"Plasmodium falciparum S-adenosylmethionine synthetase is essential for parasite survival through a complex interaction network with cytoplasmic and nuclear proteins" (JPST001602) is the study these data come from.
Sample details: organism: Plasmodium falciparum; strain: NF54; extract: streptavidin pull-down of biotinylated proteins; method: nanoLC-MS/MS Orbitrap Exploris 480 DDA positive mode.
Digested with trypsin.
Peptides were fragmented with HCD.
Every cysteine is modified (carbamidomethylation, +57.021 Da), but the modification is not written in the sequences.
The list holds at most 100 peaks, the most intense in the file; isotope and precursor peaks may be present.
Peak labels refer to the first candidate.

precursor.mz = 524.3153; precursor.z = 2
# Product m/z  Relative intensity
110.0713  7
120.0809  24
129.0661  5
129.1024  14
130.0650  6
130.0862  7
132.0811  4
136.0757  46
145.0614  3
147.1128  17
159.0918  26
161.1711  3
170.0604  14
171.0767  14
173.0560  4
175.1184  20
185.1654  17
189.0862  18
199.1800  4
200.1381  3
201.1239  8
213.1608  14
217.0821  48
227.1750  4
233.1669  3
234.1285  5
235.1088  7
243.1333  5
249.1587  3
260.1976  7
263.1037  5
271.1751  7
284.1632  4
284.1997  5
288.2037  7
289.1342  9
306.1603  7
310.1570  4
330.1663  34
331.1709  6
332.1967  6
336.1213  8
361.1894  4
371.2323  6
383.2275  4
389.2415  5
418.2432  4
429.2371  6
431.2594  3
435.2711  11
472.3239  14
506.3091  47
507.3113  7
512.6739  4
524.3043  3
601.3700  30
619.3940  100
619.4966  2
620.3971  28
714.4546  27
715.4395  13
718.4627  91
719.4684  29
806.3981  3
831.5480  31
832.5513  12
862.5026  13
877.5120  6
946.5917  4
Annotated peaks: 175.12 is y1 +R | 288.20 is y2 +I | 435.27 is y3 +F | 506.31 is y4 +A | 619.39 is y5 +I | 718.46 is y6 +V | 831.55 is y7 +I | 217.08 is b2 +TD | 330.17 is b3 +I | 429.24 is b4 +V | 271.18 is y2-NH3 | 418.24 is y3-NH3 | 189.09 is a2 | 185.17 is int IV-CO | 213.16 is int IV | 284.20 is int VIA | 332.20 is int IAF | 120.08 is imm F | 331.17 is b3 isotope | 507.31 is y4 isotope | 620.40 is y5 isotope | 719.47 is y6 isotope | 832.55 is y7 isotope
Candidate: TDIVIAFIR [0.99]
Modifications: none | Elemental formula: C49H82N12O13 | Error: +3.4 ppm | Backbone bonds with an ion: 7 of 8 | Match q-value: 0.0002 | Measured neutral mass: 1046.616 Da